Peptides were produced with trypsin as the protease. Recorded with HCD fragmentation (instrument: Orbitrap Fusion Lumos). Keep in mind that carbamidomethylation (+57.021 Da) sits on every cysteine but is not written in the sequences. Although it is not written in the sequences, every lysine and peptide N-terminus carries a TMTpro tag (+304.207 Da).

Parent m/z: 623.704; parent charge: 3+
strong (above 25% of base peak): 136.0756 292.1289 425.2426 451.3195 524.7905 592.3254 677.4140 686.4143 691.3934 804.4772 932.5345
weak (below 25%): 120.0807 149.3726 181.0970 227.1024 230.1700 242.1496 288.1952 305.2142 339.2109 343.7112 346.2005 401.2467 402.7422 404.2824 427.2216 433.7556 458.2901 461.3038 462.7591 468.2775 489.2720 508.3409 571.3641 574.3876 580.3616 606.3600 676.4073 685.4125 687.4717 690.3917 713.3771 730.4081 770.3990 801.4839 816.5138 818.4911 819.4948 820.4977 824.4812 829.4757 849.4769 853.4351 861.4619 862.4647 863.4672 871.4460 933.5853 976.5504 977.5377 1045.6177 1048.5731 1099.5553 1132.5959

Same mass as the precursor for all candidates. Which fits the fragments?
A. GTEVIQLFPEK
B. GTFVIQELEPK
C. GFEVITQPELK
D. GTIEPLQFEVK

Choice A, GTEVIQLFPEK.

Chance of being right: 99%
Fragment matches: 120.0807 = imm(F), 305.2142 = whole tag, 339.2109 = y3++, 451.3195 = y1, 580.3616 = y2, 592.3254 = b3, 677.4140 = y3, 691.3934 = b4, 804.4772 = b5, 824.4812 = y4, 932.5345 = b6, 1045.6177 = b7